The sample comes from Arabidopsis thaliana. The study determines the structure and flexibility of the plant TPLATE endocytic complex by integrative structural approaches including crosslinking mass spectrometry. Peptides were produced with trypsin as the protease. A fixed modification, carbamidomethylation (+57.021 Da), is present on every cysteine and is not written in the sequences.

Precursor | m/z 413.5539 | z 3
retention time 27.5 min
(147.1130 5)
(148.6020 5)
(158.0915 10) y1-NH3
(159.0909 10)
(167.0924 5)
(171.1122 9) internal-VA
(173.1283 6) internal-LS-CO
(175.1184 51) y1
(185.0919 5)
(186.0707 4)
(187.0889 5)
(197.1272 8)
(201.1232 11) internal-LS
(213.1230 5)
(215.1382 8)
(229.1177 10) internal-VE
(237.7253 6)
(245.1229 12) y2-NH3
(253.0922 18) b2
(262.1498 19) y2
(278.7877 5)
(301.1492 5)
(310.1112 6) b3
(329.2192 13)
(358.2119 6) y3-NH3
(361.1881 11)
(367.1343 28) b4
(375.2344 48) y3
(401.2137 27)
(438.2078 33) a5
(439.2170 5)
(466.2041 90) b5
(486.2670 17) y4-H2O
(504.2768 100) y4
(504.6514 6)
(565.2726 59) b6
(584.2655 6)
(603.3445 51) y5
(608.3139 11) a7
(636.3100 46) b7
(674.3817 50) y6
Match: HDGGVVAVELSR
ID confidence: very high, 99%
Formula: C52H87N17O18 | Calculated monoisotopic mass: 1237.6415 Da | Share of listed intensity explained: 83% | Backbone bonds with an ion: 10 of 11 | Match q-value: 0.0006 | Neutral mass: 1237.640 Da | Order not shown by the fragments: H1-D2